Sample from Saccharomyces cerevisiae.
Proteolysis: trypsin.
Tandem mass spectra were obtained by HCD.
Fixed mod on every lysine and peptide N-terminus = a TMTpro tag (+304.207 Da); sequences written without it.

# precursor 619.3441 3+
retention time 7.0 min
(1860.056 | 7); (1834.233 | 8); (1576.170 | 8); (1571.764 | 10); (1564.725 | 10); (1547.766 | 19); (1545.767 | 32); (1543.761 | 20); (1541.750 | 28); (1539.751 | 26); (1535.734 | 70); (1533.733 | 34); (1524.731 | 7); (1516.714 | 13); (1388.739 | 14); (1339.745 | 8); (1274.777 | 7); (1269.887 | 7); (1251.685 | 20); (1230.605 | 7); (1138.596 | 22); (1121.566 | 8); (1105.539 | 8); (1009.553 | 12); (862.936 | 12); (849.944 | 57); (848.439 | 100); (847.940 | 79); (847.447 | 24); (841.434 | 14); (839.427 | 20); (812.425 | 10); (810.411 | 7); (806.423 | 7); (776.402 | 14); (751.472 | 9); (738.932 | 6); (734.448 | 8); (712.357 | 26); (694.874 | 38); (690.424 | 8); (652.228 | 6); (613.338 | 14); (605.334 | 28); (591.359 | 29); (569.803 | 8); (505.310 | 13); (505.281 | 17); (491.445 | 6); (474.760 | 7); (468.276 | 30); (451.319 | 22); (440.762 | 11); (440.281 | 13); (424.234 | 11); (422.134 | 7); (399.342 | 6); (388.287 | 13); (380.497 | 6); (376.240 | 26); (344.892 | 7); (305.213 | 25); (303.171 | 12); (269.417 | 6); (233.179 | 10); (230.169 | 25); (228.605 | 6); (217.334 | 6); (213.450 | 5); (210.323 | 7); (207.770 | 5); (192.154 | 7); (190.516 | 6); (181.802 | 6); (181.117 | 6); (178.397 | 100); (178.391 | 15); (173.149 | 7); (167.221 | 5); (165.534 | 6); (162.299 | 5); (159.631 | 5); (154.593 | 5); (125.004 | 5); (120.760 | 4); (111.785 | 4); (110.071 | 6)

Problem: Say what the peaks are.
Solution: 451.319 y1 | 751.472 y4 | 376.240 y4(2+) | 440.762 y5(2+) | 1009.553 y6 | 505.281 y6(2+) | 1138.596 y7 | 569.803 y7(2+) | 1251.685 y8 | 1388.739 y9 | 694.874 y9(2+) | 468.276 b1 | 605.334 b2 | 303.171 b2(2+) | 424.234 b4(2+) | 1105.539 b6 | 734.448 y4-NH3 | 1121.566 y7-NH3 | 440.281 a1 | 690.424 a3 | 613.338 precursor-H2O(3+) | 110.071 imm(H) | 305.213 whole tag

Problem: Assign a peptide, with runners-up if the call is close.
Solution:
1. YHIEEEGSRK | 99%

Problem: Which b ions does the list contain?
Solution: b1, b2, b4 and b6.

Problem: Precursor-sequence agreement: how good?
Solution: Calculation gives m/z 619.3434, hence an error of +1.1 ppm.

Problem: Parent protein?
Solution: Phosphoglycerate kinase (PGK1, P00560), residues 123 to 132.

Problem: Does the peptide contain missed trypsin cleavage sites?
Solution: 1 (after R9).